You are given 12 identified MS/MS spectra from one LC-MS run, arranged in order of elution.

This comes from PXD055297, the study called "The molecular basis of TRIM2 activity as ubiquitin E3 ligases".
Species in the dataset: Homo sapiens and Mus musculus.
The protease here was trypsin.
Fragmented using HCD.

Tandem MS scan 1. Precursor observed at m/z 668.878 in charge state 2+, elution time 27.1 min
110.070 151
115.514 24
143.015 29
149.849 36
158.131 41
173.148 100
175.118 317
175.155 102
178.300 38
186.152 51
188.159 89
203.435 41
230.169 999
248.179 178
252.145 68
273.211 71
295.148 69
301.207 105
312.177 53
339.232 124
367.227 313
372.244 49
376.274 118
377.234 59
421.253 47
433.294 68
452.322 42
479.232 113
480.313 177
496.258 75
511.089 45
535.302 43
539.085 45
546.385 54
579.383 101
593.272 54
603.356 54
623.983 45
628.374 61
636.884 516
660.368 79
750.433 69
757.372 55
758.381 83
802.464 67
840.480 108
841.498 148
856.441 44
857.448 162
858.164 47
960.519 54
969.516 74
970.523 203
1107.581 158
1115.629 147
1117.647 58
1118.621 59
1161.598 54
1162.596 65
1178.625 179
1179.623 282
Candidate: [TMT6plex]-HLVFNPSHR at M+1
Confidence: 99%
Chemical formula: C58[13C]4H95N18[15N]O14
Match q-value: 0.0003
Precursor neutral mass: 1335.741 Da (M+1 peak)
Residues whose order the peaks leave open: F4-N5, P6-S7
What each peak is:
110.070 151 immonium H
115.514 24 unassigned
143.015 29 unassigned
149.849 36 unassigned
158.131 41 unassigned
173.148 100 unassigned
175.118 317 y1
175.155 102 unassigned
178.300 38 unassigned
186.152 51 unassigned
188.159 89 unassigned
203.435 41 unassigned
230.169 999 whole tag
248.179 178 unassigned
252.145 68 unassigned
273.211 71 unassigned
295.148 69 y2-NH3
301.207 105 unassigned
312.177 53 y2
339.232 124 a1
367.227 313 b1
372.244 49 unassigned
376.274 118 unassigned
377.234 59 unassigned
421.253 47 unassigned
433.294 68 unassigned
452.322 42 a2
479.232 113 y4-NH3
480.313 177 b2
496.258 75 y4
511.089 45 unassigned
535.302 43 unassigned
539.085 45 unassigned
546.385 54 unassigned
579.383 101 b3
593.272 54 y5-NH3
603.356 54 unassigned
623.983 45 unassigned
628.374 61 unassigned
636.884 516 unassigned
660.368 79 unassigned
750.433 69 unassigned
757.372 55 y6
758.381 83 y6 M+1
802.464 67 unassigned
840.480 108 b5
841.498 148 unassigned
856.441 44 y7
857.448 162 y7 M+1
858.164 47 unassigned
960.519 54 unassigned
969.516 74 y8
970.523 203 y8 M+1
1107.581 158 unassigned
1115.629 147 unassigned
1117.647 58 unassigned
1118.621 59 unassigned
1161.598 54 unassigned
1162.596 65 unassigned
1178.625 179 unassigned
1179.623 282 unassigned

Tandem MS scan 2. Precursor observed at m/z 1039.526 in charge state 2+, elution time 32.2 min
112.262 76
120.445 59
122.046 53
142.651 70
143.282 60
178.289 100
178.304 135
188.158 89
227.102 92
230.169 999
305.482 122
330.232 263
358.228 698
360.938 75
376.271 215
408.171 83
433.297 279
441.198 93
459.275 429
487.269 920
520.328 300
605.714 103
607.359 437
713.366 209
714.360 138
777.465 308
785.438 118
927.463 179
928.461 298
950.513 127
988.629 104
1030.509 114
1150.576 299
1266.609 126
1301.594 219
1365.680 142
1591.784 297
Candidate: [TMT6plex]-QEPEVN[Deamidated]GGSGDAVSSGK[TMT6plex] at M+1
Confidence: 90%
Chemical formula: C80[13C]8H143N21[15N]2O34
Precursor neutral mass: 2077.037 Da (M+1 peak)
Residues whose order the peaks leave open: P3-E4, V5-N6, G7-D11, A12-V13
What each peak is:
112.262 76 unassigned
120.445 59 unassigned
122.046 53 unassigned
142.651 70 unassigned
143.282 60 unassigned
178.289 100 unassigned
178.304 135 unassigned
188.158 89 unassigned
227.102 92 int EP
230.169 999 whole tag
305.482 122 unassigned
330.232 263 a1
358.228 698 b1
360.938 75 unassigned
376.271 215 y1
408.171 83 unassigned
433.297 279 y2
441.198 93 int PEVN[Deamidated]
459.275 429 a2
487.269 920 b2
520.328 300 y3
605.714 103 unassigned
607.359 437 y4
713.366 209 b4
714.360 138 unassigned
777.465 308 y6
785.438 118 unassigned
927.463 179 b6
928.461 298 b6 M+1
950.513 127 unassigned
988.629 104 unassigned
1030.509 114 precursor-NH3++
1150.576 299 y11
1266.609 126 unassigned
1301.594 219 unassigned
1365.680 142 unassigned
1591.784 297 unassigned

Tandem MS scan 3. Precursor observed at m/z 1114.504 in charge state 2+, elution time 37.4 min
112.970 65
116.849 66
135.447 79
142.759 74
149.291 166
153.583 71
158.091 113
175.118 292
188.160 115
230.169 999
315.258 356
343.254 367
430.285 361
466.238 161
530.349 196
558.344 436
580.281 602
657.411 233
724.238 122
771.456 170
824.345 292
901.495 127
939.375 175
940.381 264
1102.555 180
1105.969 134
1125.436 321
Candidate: [TMT6plex]-LSQVNESDADDEDNYGAR at M+1
Confidence: 99%
Chemical formula: C87[13C]4H140N25[15N]O39
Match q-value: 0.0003
Precursor neutral mass: 2226.993 Da (M+1 peak)
Residues whose order the peaks leave open: E6-D8, A9-D10, E12-D13, Y15-A17
What each peak is:
112.970 65 unassigned
116.849 66 unassigned
135.447 79 unassigned
142.759 74 unassigned
149.291 166 unassigned
153.583 71 unassigned
158.091 113 y1-NH3
175.118 292 y1
188.160 115 unassigned
230.169 999 whole tag
315.258 356 a1
343.254 367 b1
430.285 361 b2
466.238 161 y4
530.349 196 a3
558.344 436 b3
580.281 602 y5
657.411 233 b4
724.238 122 unassigned
771.456 170 b5
824.345 292 y7
901.495 127 unassigned
939.375 175 y8
940.381 264 y8 M+1
1102.555 180 b8
1105.969 134 unassigned
1125.436 321 y10

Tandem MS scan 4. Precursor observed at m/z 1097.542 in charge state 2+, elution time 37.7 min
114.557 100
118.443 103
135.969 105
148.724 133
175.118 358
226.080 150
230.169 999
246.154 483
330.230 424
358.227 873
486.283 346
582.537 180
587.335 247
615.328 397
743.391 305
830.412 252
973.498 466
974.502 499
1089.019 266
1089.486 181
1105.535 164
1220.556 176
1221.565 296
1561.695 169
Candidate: [TMT6plex]-QQEQSFQDQNTLAAEAR at M+1
Confidence: 99%
Chemical formula: C88[13C]4H146N27[15N]O34
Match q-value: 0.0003
Precursor neutral mass: 2193.069 Da (M+1 peak)
Residues whose order the peaks leave open: F6-Q7, Q9-E15
What each peak is:
114.557 100 unassigned
118.443 103 unassigned
135.969 105 unassigned
148.724 133 unassigned
175.118 358 y1
226.080 150 unassigned
230.169 999 whole tag
246.154 483 y2
330.230 424 a1
358.227 873 b1
486.283 346 b2
582.537 180 unassigned
587.335 247 a3
615.328 397 b3
743.391 305 b4
830.412 252 b5
973.498 466 y9
974.502 499 y9 M+1
1089.019 266 unassigned
1089.486 181 unassigned
1105.535 164 b7
1220.556 176 b8
1221.565 296 b8 M+1
1561.695 169 y14-NH3

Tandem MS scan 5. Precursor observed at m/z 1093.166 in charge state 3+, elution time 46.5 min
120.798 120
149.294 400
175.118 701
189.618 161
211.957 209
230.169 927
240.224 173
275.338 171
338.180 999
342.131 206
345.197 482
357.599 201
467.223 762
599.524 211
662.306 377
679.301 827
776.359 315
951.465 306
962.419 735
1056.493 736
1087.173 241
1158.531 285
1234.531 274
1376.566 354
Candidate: [TMT6plex]-DTSENADGQNDENK[TMT6plex]EDYTIPDEYR at M+1
Confidence: 85%
Chemical formula: C130[13C]8H208N34[15N]2O56
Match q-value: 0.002
Precursor neutral mass: 3276.476 Da (M+1 peak)
Residues whose order the peaks leave open: T2-N5, A6-D7, G8-D11, E12-D16, Y17-I19, P20-D21
What each peak is:
120.798 120 unassigned
149.294 400 unassigned
175.118 701 y1
189.618 161 unassigned
211.957 209 unassigned
230.169 927 whole tag
240.224 173 unassigned
275.338 171 unassigned
338.180 999 y2
342.131 206 unassigned
345.197 482 b1
357.599 201 unassigned
467.223 762 y3
599.524 211 unassigned
662.306 377 unassigned
679.301 827 y5
776.359 315 b5
951.465 306 unassigned
962.419 735 b7
1056.493 736 y8
1087.173 241 unassigned
1158.531 285 unassigned
1234.531 274 b18-NH3++
1376.566 354 b11

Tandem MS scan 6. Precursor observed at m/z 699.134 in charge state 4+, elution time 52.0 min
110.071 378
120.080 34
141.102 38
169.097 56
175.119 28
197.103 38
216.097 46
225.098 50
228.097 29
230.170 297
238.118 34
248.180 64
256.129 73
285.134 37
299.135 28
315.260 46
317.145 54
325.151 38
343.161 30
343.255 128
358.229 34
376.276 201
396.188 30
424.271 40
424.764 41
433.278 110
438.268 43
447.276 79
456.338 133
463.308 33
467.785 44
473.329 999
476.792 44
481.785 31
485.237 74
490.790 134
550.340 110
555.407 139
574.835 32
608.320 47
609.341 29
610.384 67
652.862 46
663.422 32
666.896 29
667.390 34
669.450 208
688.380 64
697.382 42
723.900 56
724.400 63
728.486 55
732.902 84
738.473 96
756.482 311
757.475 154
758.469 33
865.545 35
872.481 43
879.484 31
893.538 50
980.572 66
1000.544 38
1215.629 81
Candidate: [TMT6plex]-IIVNSHSPASSAAISQQDFHPK[TMT6plex] at M+1
Confidence: 99%
Chemical formula: C118[13C]8H200N32[15N]2O37
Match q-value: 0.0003
Precursor neutral mass: 2792.507 Da (M+1 peak)
Residues whose order the peaks leave open: P8-A9, S10-A12, S15-Q16, D18-F19
What each peak is:
110.071 378 immonium H
120.080 34 immonium F
141.102 38 int PA-CO
169.097 56 int PA
175.119 28 unassigned
197.103 38 int SH-CO
216.097 46 int SQ
225.098 50 int SH
228.097 29 unassigned
230.170 297 whole tag
238.118 34 int SPA-H2O
248.180 64 unassigned
256.129 73 int SPA
285.134 37 int FH
299.135 28 unassigned
315.260 46 a1
317.145 54 int ASSA
325.151 38 unassigned
343.161 30 int SPAS
343.255 128 b1
358.229 34 unassigned
376.276 201 y1
396.188 30 unassigned
424.271 40 unassigned
424.764 41 unassigned
433.278 110 unassigned
438.268 43 b6-H2O++
447.276 79 b6++
456.338 133 b2
463.308 33 unassigned
467.785 44 unassigned
473.329 999 y2
476.792 44 unassigned
481.785 31 b7-H2O++
485.237 74 int PASSAA
490.790 134 b7++
550.340 110 unassigned
555.407 139 b3
574.835 32 b9++
608.320 47 y8++
609.341 29 b10-H2O++
610.384 67 y3
652.862 46 b11-H2O++
663.422 32 unassigned
666.896 29 unassigned
667.390 34 unassigned
669.450 208 b4
688.380 64 b12-H2O++
697.382 42 b12++
723.900 56 b13-H2O++
724.400 63 b13-H2O++ M+1
728.486 55 a5
732.902 84 b13++
738.473 96 b5-H2O
756.482 311 b5
757.475 154 unassigned
758.469 33 unassigned
865.545 35 a6
872.481 43 y5
879.484 31 unassigned
893.538 50 b6
980.572 66 b7
1000.544 38 y6
1215.629 81 y8

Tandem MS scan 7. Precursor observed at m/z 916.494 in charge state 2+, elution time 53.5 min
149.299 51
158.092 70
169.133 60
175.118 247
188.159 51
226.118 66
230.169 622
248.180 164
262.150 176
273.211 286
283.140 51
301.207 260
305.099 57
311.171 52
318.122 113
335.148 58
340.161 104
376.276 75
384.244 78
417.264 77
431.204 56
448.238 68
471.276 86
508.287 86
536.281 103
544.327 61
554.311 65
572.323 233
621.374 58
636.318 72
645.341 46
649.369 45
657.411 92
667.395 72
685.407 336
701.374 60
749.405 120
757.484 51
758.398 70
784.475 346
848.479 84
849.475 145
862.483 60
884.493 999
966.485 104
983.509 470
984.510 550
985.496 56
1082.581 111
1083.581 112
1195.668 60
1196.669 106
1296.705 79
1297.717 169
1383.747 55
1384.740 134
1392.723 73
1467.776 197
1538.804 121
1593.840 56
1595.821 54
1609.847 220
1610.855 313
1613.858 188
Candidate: [TMT6plex]-AM[Oxidation]STLVPQGGPVLC[Carbamidomethyl]R at M+1
Confidence: 99%
Chemical formula: C75[13C]4H136N21[15N]O23S2
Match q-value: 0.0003
Precursor neutral mass: 1830.973 Da (M+1 peak)
Residues whose order the peaks leave open: P7-Q8, G10-V12
What each peak is:
149.299 51 unassigned
158.092 70 y1-NH3
169.133 60 unassigned
175.118 247 y1
188.159 51 unassigned
226.118 66 unassigned
230.169 622 whole tag
248.180 164 unassigned
262.150 176 unassigned
273.211 286 a1
283.140 51 int PQG
301.207 260 b1
305.099 57 unassigned
311.171 52 int GGPV
318.122 113 y2-NH3
335.148 58 y2
340.161 104 int PQGG
376.276 75 unassigned
384.244 78 b2-CH4SO
417.264 77 unassigned
431.204 56 y3-NH3
448.238 68 b2
471.276 86 b3-CH4SO
508.287 86 unassigned
536.281 103 int PQGGPV
544.327 61 unassigned
554.311 65 unassigned
572.323 233 b4-CH4SO
621.374 58 unassigned
636.318 72 b4
645.341 46 unassigned
649.369 45 unassigned
657.411 92 unassigned
667.395 72 unassigned
685.407 336 b5-CH4SO
701.374 60 y6
749.405 120 b5
757.484 51 unassigned
758.398 70 y7
784.475 346 b6-CH4SO
848.479 84 b6
849.475 145 unassigned
862.483 60 unassigned
884.493 999 unassigned
966.485 104 y9-NH3
983.509 470 y9
984.510 550 y9 M+1
985.496 56 unassigned
1082.581 111 y10
1083.581 112 y10 M+1
1195.668 60 y11
1196.669 106 y11 M+1
1296.705 79 y12
1297.717 169 y12 M+1
1383.747 55 b12
1384.740 134 b12 M+1
1392.723 73 unassigned
1467.776 197 unassigned
1538.804 121 unassigned
1593.840 56 unassigned
1595.821 54 unassigned
1609.847 220 unassigned
1610.855 313 unassigned
1613.858 188 unassigned

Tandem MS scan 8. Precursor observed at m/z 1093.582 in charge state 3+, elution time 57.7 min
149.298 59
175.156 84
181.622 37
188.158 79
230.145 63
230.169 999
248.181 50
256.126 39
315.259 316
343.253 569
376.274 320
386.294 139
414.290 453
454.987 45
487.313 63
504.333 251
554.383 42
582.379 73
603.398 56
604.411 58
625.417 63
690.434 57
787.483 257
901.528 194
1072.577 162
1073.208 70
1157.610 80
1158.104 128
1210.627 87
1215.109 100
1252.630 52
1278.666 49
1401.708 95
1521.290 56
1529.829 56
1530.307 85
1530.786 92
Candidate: [TMT6plex]-LAPASTM[Oxidation]ASQRPVSSTGINFDNPSVQK[TMT6plex] at M+1
Confidence: 85%
Chemical formula: C135[13C]8H235N37[15N]2O46S
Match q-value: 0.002
Precursor neutral mass: 3277.724 Da (M+1 peak)
Residues whose order the peaks leave open: P3-A4, S5-D21
What each peak is:
149.298 59 unassigned
175.156 84 unassigned
181.622 37 unassigned
188.158 79 unassigned
230.145 63 unassigned
230.169 999 whole tag
248.181 50 unassigned
256.126 39 int PAS
315.259 316 a1
343.253 569 b1
376.274 320 y1
386.294 139 a2
414.290 453 b2
454.987 45 unassigned
487.313 63 unassigned
504.333 251 y2
554.383 42 a4
582.379 73 b4
603.398 56 y3
604.411 58 unassigned
625.417 63 unassigned
690.434 57 y4
787.483 257 y5
901.528 194 y6
1072.577 162 unassigned
1073.208 70 unassigned
1157.610 80 unassigned
1158.104 128 unassigned
1210.627 87 unassigned
1215.109 100 unassigned
1252.630 52 unassigned
1278.666 49 unassigned
1401.708 95 unassigned
1521.290 56 unassigned
1529.829 56 unassigned
1530.307 85 unassigned
1530.786 92 unassigned

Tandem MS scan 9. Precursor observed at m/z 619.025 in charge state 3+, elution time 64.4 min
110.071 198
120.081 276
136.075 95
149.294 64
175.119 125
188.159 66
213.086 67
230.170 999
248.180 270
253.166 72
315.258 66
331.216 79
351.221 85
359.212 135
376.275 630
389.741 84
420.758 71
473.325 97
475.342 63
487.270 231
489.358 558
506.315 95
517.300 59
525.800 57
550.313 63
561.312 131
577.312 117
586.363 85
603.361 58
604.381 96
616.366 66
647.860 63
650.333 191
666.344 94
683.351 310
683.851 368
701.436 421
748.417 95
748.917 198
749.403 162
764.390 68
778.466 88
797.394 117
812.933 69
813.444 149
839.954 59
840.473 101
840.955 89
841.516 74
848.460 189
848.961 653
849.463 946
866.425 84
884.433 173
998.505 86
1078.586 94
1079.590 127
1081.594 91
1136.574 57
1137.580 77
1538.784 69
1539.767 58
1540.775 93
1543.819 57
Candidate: [TMT6plex]-EQYFSLRPDLK[TMT6plex] at M+1
Confidence: 99%
Chemical formula: C80[13C]8H138N18[15N]2O23
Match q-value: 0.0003
Precursor neutral mass: 1854.053 Da (M+1 peak)
Residues whose order the peaks leave open: L6-R7
What each peak is:
110.071 198 unassigned
120.081 276 immonium F
136.075 95 immonium Y
149.294 64 unassigned
175.119 125 unassigned
188.159 66 unassigned
213.086 67 unassigned
230.170 999 whole tag
248.180 270 unassigned
253.166 72 unassigned
315.258 66 unassigned
331.216 79 a1
351.221 85 y4++
359.212 135 b1
376.275 630 y1
389.741 84 unassigned
420.758 71 y5-NH3++
473.325 97 unassigned
475.342 63 unassigned
487.270 231 b2
489.358 558 y2
506.315 95 unassigned
517.300 59 unassigned
525.800 57 unassigned
550.313 63 unassigned
561.312 131 unassigned
577.312 117 b7++
586.363 85 unassigned
603.361 58 unassigned
604.381 96 y3
616.366 66 unassigned
647.860 63 unassigned
650.333 191 b3
666.344 94 unassigned
683.351 310 b9++
683.851 368 b9++ M+1
701.436 421 y4
748.417 95 unassigned
748.917 198 unassigned
749.403 162 unassigned
764.390 68 unassigned
778.466 88 unassigned
797.394 117 b4
812.933 69 unassigned
813.444 149 unassigned
839.954 59 unassigned
840.473 101 unassigned
840.955 89 unassigned
841.516 74 unassigned
848.460 189 unassigned
848.961 653 unassigned
849.463 946 unassigned
866.425 84 b5-H2O
884.433 173 b5
998.505 86 unassigned
1078.586 94 unassigned
1079.590 127 unassigned
1081.594 91 unassigned
1136.574 57 unassigned
1137.580 77 unassigned
1538.784 69 unassigned
1539.767 58 unassigned
1540.775 93 unassigned
1543.819 57 unassigned

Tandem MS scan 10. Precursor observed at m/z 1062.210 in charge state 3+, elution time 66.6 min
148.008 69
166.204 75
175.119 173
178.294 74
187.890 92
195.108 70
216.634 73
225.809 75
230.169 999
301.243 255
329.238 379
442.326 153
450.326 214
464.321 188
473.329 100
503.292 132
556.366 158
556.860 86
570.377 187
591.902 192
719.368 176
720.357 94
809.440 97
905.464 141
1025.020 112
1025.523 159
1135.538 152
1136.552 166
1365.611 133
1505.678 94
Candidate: [TMT6plex]-VLQK[TMT6plex]PSVFGSDSDDDETSVSESLQR at M+1
Confidence: 90%
Chemical formula: C129[13C]8H221N33[15N]2O51
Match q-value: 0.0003
Precursor neutral mass: 3183.608 Da (M+1 peak)
Residues whose order the peaks leave open: P5-S6, V7-D13, E16-T17, S18-V19, S20-E21, S22-Q24
What each peak is:
148.008 69 unassigned
166.204 75 unassigned
175.119 173 y1
178.294 74 unassigned
187.890 92 unassigned
195.108 70 unassigned
216.634 73 unassigned
225.809 75 unassigned
230.169 999 whole tag
301.243 255 a1
329.238 379 b1
442.326 153 b2
450.326 214 unassigned
464.321 188 b4++
473.329 100 unassigned
503.292 132 y4
556.366 158 b6++
556.860 86 unassigned
570.377 187 b3
591.902 192 unassigned
719.368 176 y6
720.357 94 unassigned
809.440 97 unassigned
905.464 141 y8
1025.020 112 b15++
1025.523 159 b15++ M+1
1135.538 152 y10
1136.552 166 y10 M+1
1365.611 133 y12
1505.678 94 unassigned

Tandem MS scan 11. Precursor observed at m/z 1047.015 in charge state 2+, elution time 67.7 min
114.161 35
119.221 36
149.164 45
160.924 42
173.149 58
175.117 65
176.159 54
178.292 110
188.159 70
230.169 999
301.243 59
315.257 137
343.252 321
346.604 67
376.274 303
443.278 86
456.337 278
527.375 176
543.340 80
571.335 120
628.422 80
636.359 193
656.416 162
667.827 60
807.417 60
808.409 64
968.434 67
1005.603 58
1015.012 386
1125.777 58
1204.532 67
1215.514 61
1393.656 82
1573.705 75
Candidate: [TMT6plex]-LLAEM[Oxidation]SSFC[Carbamidomethyl]GDMEK[TMT6plex] at M+1
Confidence: 99%
Chemical formula: C83[13C]8H148N18[15N]2O29S3
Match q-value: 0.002
Precursor neutral mass: 2092.015 Da (M+1 peak)
Residues whose order the peaks leave open: M5-F8, G10-D11, M12-E13
What each peak is:
114.161 35 unassigned
119.221 36 unassigned
149.164 45 unassigned
160.924 42 unassigned
173.149 58 unassigned
175.117 65 unassigned
176.159 54 unassigned
178.292 110 unassigned
188.159 70 unassigned
230.169 999 whole tag
301.243 59 unassigned
315.257 137 a1
343.252 321 b1
346.604 67 unassigned
376.274 303 y1
443.278 86 unassigned
456.337 278 b2
527.375 176 b3
543.340 80 unassigned
571.335 120 unassigned
628.422 80 a4
636.359 193 y3
656.416 162 b4
667.827 60 unassigned
807.417 60 unassigned
808.409 64 y5
968.434 67 y6
1005.603 58 unassigned
1015.012 386 unassigned
1125.777 58 unassigned
1204.532 67 unassigned
1215.514 61 unassigned
1393.656 82 unassigned
1573.705 75 unassigned

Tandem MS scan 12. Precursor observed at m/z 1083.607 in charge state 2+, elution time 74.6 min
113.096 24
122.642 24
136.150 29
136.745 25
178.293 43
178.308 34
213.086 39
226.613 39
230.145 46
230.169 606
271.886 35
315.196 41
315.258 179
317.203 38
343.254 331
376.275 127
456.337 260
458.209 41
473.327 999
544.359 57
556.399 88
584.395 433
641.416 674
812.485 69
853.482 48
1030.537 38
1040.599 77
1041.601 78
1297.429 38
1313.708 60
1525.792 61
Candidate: [TMT6plex]-ILQPMLDASNPDPAPK[TMT6plex] at M+1
Confidence: 98%
Chemical formula: C91[13C]8H163N21[15N]2O28S
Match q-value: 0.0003
Precursor neutral mass: 2165.199 Da (M+1 peak)
Residues whose order the peaks leave open: P4-M5, L6-D7, A8-D12
What each peak is:
113.096 24 unassigned
122.642 24 unassigned
136.150 29 unassigned
136.745 25 unassigned
178.293 43 unassigned
178.308 34 unassigned
213.086 39 int PD
226.613 39 unassigned
230.145 46 unassigned
230.169 606 whole tag
271.886 35 unassigned
315.196 41 unassigned
315.258 179 a1
317.203 38 unassigned
343.254 331 b1
376.275 127 y1
456.337 260 b2
458.209 41 unassigned
473.327 999 y2
544.359 57 y3
556.399 88 a3
584.395 433 b3
641.416 674 y4
812.485 69 b5
853.482 48 unassigned
1030.537 38 unassigned
1040.599 77 b7
1041.601 78 b7 M+1
1297.429 38 unassigned
1313.708 60 unassigned
1525.792 61 unassigned